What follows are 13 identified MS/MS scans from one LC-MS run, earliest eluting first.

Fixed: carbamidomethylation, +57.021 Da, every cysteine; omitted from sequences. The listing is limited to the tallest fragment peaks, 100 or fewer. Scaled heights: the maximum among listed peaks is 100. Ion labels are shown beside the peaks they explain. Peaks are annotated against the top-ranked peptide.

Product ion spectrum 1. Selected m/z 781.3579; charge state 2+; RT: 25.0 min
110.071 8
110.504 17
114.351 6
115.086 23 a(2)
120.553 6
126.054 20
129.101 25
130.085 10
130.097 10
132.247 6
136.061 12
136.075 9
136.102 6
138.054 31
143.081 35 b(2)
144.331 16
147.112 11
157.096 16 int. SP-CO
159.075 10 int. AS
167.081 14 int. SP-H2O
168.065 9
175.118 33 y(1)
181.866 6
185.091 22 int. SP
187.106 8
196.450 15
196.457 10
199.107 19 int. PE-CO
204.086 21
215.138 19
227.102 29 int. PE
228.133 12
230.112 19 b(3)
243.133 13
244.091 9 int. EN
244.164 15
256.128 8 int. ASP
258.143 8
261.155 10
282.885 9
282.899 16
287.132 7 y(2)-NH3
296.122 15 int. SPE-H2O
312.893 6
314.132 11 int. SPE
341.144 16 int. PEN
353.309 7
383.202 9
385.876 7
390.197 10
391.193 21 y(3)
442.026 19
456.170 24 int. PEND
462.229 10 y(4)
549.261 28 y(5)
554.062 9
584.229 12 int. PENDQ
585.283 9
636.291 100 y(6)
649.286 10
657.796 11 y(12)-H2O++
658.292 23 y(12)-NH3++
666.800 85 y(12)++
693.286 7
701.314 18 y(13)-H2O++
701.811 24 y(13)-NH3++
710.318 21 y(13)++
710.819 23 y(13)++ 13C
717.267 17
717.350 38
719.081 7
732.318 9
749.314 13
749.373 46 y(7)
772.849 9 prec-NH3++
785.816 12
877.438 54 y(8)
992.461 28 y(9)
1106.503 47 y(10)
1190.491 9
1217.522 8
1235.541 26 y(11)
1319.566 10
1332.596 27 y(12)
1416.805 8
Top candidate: AASPENDQLSSASER
Confidence: almost certain, 99%
Alternatives: none found
Calculated mass: 1560.7016 Da
Share of listed intensity explained: 61%
Source protein: Myosin light chain kinase, smooth muscle-like (LOC115571345, A0A671YL83)
Taxon: Sparus aurata
Neutral mass: 1560.701 Da

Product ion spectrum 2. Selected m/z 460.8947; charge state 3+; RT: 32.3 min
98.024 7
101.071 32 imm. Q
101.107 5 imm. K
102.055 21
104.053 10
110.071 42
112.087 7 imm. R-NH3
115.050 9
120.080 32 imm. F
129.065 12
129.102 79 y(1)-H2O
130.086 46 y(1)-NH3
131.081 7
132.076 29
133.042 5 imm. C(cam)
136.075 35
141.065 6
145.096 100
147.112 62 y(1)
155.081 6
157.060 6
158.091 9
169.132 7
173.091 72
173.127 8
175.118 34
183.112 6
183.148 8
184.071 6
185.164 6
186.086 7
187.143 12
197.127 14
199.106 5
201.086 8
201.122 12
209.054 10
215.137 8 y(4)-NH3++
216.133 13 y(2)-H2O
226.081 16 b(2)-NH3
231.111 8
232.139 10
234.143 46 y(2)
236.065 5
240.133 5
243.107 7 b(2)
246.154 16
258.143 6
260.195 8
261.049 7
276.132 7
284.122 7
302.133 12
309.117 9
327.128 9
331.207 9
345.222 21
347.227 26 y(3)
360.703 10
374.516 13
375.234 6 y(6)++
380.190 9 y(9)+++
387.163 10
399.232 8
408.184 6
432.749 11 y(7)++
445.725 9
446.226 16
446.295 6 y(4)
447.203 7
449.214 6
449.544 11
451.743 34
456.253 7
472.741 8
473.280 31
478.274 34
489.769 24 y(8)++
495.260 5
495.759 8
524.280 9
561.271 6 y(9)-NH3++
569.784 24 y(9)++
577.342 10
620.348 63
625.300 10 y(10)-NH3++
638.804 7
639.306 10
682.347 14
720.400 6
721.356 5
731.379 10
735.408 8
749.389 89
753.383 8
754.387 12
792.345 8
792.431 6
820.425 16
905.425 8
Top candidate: NQCNDRFVLSK
Confidence: almost certain, 99%
Alternatives: none found
Calculated mass: 1379.6616 Da
Share of listed intensity explained: 29%
Source protein: Transketolase (TKTL2, A0A671USA3)
Taxon: Sparus aurata
Neutral mass: 1379.662 Da

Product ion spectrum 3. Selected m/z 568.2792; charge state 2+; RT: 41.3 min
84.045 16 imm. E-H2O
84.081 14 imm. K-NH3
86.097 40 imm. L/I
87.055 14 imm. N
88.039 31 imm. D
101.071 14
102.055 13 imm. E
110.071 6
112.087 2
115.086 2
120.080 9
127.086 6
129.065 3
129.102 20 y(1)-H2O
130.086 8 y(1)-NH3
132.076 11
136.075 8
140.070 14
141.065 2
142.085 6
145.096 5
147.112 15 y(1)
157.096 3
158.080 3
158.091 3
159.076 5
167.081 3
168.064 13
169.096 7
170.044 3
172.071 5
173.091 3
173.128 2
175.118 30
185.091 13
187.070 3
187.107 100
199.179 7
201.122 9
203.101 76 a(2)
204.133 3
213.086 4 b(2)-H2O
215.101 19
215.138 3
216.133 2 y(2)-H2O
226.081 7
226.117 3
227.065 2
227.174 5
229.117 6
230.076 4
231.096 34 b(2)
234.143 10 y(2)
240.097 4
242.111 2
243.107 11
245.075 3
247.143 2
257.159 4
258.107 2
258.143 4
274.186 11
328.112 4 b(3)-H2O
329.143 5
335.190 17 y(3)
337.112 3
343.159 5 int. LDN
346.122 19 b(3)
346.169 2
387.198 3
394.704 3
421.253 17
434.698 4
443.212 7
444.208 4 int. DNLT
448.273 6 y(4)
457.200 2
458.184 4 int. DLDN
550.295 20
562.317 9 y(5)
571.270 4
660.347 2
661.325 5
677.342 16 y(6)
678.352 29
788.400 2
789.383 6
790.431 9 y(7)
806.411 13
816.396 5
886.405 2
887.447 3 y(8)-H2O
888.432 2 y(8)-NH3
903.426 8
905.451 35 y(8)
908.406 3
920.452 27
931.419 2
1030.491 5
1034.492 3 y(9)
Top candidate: TEDLDNLTSK
Confidence: almost certain, 99%
Alternatives: none found
Calculated mass: 1134.5404 Da
Share of listed intensity explained: 43%
Source protein: protein-serine/threonine phosphatase (SSH3, A0A671WYH6)
Taxon: Sparus aurata
Neutral mass: 1134.544 Da

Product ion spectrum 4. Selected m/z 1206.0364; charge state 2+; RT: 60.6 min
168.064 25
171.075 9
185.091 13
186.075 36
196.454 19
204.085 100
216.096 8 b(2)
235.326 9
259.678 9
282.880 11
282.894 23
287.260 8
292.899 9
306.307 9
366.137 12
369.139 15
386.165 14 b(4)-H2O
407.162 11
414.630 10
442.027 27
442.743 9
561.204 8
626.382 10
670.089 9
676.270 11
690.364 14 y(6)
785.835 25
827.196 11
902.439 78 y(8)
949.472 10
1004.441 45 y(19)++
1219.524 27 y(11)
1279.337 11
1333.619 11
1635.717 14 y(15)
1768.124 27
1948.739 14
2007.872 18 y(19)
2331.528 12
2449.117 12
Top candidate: QSSTPSSTTSDLSDDPDTEEALK
Confidence: highly likely, 90%
Alternatives: none found
Calculated mass: 2410.0507 Da
Share of listed intensity explained: 29%
Source protein: Striatin (strn, A0A671VNR4)
Taxon: Sparus aurata
Neutral mass: 2410.058 Da

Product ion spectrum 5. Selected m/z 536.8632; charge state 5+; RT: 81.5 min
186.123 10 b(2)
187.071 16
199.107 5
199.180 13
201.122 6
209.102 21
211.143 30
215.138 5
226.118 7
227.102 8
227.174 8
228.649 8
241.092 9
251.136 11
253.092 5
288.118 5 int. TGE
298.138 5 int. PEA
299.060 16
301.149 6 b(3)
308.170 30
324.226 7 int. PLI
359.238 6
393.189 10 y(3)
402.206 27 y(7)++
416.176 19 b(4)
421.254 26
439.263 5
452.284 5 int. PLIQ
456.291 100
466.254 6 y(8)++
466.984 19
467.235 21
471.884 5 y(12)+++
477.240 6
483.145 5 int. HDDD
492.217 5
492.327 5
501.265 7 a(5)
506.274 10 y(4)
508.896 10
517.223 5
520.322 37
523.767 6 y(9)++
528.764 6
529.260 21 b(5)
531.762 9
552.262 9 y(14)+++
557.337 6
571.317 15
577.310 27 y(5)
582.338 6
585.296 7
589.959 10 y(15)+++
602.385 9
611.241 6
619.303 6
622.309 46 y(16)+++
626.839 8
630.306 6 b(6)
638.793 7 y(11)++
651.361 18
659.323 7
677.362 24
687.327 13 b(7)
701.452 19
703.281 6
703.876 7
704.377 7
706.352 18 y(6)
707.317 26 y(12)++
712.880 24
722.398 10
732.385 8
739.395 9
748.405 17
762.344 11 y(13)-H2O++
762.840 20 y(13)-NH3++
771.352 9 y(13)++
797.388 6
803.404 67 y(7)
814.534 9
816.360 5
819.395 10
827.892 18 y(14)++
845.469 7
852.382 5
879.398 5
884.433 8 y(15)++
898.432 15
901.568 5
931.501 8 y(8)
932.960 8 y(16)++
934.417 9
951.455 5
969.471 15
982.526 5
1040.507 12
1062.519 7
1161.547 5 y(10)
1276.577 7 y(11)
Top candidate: GKDDITGEPLIQHDDDKPEALMSR
Confidence: almost certain, 99%
Alternatives: none found
Calculated mass: 2679.2810 Da
Share of listed intensity explained: 38%
Source protein: GTP:AMP phosphotransferase AK3, mitochondrial (AK4, A0A671VDT3)
Taxon: Sparus aurata
Neutral mass: 2679.280 Da

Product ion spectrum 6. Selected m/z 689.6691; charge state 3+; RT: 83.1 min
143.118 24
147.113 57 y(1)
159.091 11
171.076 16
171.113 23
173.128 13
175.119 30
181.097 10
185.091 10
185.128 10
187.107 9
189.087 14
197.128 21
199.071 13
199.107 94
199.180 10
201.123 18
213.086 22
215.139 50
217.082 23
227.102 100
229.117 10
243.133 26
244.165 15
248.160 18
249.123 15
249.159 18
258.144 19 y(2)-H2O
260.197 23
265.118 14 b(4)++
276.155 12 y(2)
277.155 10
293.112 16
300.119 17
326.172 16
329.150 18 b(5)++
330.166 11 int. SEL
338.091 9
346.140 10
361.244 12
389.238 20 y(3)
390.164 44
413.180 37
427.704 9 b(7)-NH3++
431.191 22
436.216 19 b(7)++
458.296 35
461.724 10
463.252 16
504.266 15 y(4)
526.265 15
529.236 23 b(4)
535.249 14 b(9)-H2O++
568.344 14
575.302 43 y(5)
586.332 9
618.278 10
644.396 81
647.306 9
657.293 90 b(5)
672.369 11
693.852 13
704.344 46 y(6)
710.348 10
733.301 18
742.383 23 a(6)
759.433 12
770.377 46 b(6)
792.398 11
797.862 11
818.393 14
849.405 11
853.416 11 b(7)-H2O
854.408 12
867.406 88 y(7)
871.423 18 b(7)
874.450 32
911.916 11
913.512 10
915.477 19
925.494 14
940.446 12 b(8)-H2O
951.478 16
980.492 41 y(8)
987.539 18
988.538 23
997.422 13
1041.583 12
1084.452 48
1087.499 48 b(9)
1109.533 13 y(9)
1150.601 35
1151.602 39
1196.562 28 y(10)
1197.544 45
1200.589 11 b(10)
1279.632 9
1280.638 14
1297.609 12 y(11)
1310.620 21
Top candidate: QRDEQITSELYEADLEK
Confidence: almost certain, 99%
Alternatives: none found
Calculated mass: 2065.9804 Da
Share of listed intensity explained: 33%
Source protein: G kinase anchoring protein 1 (GKAP1, A0A671V6F0)
Taxon: Sparus aurata
Neutral mass: 2065.985 Da
Further peaks fit a co-eluting peptide: PEYLDDPSVLTK, charge 2, m/z 688.85; its peaks: b(2) 227.10, y(2) 248.16, y(3) 361.24, b(3) 390.16, b(5) 618.28, y(6) 644.40, b(6) 733.30, y(8) 874.45, y(9) 987.54, y(10) 1150.60, y(11) 1279.63

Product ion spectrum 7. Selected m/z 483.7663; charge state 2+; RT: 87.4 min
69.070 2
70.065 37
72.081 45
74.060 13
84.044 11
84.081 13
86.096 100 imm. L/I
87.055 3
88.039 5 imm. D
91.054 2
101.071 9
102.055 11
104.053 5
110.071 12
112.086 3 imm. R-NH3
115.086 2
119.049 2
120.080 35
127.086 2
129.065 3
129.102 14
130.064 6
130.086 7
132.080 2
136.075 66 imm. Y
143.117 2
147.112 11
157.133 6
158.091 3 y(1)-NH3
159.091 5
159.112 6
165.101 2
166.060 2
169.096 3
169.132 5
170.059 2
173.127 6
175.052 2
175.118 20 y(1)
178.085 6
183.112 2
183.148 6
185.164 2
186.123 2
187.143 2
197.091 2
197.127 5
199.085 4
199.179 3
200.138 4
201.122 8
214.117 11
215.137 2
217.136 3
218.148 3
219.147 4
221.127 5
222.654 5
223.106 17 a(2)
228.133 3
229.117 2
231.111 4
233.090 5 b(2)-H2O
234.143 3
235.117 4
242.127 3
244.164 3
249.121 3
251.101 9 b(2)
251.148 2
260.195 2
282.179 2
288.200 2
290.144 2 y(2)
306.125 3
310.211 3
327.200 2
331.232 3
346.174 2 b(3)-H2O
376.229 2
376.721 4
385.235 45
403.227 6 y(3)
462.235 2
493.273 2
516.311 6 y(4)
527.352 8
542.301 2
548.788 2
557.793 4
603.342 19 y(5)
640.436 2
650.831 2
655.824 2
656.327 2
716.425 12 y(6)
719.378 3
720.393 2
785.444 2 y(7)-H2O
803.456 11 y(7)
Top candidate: YSLSLLDR
Confidence: almost certain, 99%
Alternatives: none found
Calculated mass: 965.5182 Da
Share of listed intensity explained: 37%
Source protein: EPS8 signaling adaptor L1a (eps8l1a, A0A671W900)
Taxon: Sparus aurata
Neutral mass: 965.518 Da

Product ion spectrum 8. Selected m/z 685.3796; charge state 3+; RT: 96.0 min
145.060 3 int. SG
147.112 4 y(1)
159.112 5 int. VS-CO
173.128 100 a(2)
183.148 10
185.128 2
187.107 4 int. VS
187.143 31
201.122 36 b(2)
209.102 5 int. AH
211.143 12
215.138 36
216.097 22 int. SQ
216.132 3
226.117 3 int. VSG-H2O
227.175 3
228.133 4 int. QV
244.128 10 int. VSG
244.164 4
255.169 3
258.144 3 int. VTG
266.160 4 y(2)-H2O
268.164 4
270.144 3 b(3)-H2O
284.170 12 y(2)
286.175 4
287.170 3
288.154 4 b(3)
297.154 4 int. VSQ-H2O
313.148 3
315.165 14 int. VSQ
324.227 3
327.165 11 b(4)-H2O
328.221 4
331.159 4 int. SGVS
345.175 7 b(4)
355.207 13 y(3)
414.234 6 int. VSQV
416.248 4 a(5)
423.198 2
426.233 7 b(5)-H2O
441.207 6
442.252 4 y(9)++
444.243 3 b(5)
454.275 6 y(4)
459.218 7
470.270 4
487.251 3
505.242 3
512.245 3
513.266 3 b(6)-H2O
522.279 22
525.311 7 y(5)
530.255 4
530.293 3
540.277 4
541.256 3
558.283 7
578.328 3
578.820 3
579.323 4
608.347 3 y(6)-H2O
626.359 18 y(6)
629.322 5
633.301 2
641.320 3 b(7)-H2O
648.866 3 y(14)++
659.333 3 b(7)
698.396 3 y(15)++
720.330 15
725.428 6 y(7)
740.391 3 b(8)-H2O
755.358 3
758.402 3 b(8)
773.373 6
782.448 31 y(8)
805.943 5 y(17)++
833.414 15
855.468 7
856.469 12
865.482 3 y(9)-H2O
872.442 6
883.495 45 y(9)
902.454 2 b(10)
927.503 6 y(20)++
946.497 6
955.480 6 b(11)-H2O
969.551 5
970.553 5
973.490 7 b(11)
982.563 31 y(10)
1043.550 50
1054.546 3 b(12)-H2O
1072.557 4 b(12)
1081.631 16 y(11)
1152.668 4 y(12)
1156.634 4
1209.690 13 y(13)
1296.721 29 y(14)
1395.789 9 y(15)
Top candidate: TVSGVSQVSGAVVTGVTAVAHK
Confidence: almost certain, 99%
Alternatives: none found
Calculated mass: 2053.1168 Da
Share of listed intensity explained: 62%
Source protein: Alpha-synuclein-like (LOC115593266, A0A671VE22)
Taxon: Sparus aurata
Neutral mass: 2053.117 Da

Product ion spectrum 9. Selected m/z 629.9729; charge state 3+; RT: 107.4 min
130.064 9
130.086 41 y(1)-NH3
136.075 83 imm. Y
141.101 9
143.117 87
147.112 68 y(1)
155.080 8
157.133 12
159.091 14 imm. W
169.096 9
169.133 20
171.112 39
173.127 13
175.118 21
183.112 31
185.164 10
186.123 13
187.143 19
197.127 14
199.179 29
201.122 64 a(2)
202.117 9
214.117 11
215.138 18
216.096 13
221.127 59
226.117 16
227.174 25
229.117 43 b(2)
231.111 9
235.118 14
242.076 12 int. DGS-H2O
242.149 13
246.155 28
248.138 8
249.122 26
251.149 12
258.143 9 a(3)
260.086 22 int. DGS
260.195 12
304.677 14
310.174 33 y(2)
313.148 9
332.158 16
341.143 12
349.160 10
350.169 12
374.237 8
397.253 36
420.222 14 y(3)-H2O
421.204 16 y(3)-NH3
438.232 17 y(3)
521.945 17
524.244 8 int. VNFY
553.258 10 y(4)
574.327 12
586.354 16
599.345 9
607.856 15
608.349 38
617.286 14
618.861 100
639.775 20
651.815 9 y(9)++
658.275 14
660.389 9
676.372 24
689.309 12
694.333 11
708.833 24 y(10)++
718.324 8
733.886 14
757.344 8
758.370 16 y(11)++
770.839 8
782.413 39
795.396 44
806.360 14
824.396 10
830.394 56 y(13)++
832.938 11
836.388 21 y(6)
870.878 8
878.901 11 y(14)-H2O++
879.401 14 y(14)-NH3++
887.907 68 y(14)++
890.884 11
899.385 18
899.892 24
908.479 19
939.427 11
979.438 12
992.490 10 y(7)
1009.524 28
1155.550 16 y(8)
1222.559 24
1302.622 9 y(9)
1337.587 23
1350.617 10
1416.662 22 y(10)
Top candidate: IDGSVNFYRPWDQYK
Confidence: almost certain, 99%
Alternatives: none found
Calculated mass: 1886.8951 Da
Share of listed intensity explained: 34%
Source protein: Microfibril-associated glycoprotein 4-like (LOC115578174, A0A671WQ34)
Taxon: Sparus aurata
Neutral mass: 1886.897 Da

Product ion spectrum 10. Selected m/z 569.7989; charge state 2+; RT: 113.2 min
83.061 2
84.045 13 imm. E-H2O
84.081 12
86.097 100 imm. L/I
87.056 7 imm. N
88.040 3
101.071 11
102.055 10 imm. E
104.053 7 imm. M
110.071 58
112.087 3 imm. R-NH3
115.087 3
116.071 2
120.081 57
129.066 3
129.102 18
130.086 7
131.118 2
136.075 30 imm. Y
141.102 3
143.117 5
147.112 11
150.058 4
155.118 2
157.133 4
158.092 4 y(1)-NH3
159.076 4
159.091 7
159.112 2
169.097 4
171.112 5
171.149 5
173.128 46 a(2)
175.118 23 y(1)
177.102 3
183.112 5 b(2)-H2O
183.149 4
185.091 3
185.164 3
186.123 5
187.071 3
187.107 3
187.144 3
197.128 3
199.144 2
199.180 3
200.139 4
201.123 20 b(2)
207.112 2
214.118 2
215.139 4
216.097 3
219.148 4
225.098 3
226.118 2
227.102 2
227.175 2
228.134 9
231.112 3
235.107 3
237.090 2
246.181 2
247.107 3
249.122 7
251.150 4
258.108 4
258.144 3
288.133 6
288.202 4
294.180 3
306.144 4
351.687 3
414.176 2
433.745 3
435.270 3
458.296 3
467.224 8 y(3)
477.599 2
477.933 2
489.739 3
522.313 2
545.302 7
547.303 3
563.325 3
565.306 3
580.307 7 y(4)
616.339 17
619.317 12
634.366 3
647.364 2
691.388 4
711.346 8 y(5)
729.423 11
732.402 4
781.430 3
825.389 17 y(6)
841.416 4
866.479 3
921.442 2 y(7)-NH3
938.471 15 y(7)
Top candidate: SILNMIYER
Confidence: almost certain, 99%
Alternatives: none found
Calculated mass: 1137.5852 Da
Share of listed intensity explained: 42%
Source protein: Pre-mRNA-splicing factor SYF1 (XAB2, A0A671XFX3)
Taxon: Sparus aurata
Neutral mass: 1137.583 Da

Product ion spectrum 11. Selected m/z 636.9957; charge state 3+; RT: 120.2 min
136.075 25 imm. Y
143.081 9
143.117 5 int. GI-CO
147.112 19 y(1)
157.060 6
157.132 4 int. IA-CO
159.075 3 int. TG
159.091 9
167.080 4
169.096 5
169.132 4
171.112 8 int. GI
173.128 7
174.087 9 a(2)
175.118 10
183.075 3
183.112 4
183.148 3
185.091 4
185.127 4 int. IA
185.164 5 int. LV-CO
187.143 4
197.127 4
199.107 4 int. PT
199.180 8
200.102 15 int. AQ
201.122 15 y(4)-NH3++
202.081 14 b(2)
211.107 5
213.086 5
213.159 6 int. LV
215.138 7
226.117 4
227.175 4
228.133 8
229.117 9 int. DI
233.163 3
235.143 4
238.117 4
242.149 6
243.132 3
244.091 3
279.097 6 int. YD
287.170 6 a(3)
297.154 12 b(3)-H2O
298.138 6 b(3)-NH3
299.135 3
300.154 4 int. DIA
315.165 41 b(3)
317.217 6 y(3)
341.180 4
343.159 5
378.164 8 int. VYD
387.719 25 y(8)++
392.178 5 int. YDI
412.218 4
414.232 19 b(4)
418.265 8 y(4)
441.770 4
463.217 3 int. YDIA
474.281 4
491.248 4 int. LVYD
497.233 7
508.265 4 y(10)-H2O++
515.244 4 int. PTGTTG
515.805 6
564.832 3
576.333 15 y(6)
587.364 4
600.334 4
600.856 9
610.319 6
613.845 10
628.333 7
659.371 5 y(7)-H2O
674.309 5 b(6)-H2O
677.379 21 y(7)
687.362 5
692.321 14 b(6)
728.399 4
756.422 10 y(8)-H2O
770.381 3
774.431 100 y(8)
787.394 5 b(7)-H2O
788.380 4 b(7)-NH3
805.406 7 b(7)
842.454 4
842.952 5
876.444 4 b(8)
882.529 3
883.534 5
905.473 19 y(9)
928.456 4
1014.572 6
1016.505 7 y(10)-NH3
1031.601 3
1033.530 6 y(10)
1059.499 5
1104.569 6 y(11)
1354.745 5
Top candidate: NSLVYDIAQMPTGTTGIK
Confidence: almost certain, 99%
Alternatives: none found
Calculated mass: 1907.9663 Da
Share of listed intensity explained: 66%
Source protein: Heat shock protein 4b (HSPA4, A0A671WZR4)
Taxon: Sparus aurata
Neutral mass: 1907.965 Da
Further peaks fit a co-eluting peptide: VQDLTPDKADQLIWLR, charge 3, m/z 637.68; its peaks: y(1) 175.12, b(2) 228.13, b(3) 343.16, y(3) 474.28, y(4) 587.36, y(8) 1014.57, y(11) 1354.75

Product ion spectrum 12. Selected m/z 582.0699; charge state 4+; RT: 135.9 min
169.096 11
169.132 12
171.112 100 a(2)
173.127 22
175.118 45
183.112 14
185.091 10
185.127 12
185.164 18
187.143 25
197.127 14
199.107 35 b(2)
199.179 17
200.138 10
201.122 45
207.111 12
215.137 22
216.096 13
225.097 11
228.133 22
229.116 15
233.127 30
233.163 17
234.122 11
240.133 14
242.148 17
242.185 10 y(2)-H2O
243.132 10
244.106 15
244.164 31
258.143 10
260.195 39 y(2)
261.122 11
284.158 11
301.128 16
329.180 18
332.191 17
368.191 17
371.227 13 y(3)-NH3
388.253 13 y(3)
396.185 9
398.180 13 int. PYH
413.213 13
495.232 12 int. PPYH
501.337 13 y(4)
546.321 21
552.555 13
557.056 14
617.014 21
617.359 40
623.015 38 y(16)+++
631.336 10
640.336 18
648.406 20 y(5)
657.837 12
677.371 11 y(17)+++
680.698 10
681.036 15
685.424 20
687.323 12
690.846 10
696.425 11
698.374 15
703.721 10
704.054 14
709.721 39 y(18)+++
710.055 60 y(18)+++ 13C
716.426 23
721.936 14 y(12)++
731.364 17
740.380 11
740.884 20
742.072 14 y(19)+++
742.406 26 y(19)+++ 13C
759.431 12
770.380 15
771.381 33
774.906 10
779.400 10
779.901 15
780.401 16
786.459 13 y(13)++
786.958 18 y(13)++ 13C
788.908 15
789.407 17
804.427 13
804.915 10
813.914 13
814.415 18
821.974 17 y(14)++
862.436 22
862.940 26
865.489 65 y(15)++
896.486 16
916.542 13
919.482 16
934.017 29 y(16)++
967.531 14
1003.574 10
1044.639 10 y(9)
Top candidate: TPPYHSAEIERPVTVFLQLK
Confidence: almost certain, 99%
Alternatives: none found
Calculated mass: 2324.2529 Da
Share of listed intensity explained: 33%
Source protein: Nuclear factor of kappa light polypeptide gene enhancer in B-cells 2 (p49/p100) (nfkb2, A0A671Y1G4)
Taxon: Sparus aurata
Neutral mass: 2324.250 Da

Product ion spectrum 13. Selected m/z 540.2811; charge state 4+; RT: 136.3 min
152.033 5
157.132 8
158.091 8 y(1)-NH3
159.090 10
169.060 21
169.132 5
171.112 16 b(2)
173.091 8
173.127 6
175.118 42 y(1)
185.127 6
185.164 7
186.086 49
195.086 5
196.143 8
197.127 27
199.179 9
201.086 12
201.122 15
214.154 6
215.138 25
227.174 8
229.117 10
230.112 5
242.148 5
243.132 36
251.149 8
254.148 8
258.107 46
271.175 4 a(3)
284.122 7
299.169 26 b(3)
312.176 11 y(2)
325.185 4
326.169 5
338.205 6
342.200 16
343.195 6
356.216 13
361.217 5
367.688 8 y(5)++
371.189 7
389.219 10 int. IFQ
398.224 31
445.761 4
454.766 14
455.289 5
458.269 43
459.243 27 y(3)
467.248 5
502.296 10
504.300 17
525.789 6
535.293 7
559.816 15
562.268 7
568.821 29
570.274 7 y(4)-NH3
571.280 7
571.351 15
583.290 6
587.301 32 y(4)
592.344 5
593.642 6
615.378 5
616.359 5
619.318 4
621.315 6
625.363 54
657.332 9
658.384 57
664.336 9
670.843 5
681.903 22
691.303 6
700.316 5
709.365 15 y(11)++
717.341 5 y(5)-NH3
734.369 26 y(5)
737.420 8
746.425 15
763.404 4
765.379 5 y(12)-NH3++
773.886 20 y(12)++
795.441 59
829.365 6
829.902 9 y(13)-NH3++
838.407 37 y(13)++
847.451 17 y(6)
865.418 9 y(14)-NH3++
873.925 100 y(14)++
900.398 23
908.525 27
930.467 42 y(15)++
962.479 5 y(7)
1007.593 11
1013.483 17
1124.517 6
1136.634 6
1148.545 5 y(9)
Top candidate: IGQIAEELRGEDIFQFHR
Confidence: almost certain, 99%
Alternatives: none found
Calculated mass: 2157.0967 Da
Share of listed intensity explained: 32%
Source protein: Translin-associated protein X (TSNAX, A0A671VLK0)
Taxon: Sparus aurata
Neutral mass: 2157.095 Da
Further peaks fit a co-eluting peptide: GAEILEVLHSLPSVR, charge 3, m/z 540.64; its peaks: b(3) 258.11, y(3) 361.22, b(4) 371.19, y(4) 458.27, y(5) 571.35, y(6) 658.38, y(7) 795.44, y(8) 908.53, y(9) 1007.59, y(10) 1136.63

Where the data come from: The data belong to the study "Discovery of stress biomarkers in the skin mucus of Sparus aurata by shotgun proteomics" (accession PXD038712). Sample species: Sparus aurata. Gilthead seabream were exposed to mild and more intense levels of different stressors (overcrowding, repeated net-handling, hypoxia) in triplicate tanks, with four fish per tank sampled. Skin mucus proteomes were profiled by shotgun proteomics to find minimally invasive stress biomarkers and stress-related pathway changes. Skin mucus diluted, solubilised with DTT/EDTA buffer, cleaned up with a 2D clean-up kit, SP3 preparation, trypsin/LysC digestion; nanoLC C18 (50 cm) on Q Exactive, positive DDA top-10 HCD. Recorded for this sample: material: skin mucus; treatment: hypoxia. Peptides were generated by digestion with trypsin. The instrument in this experiment was Q Exactive.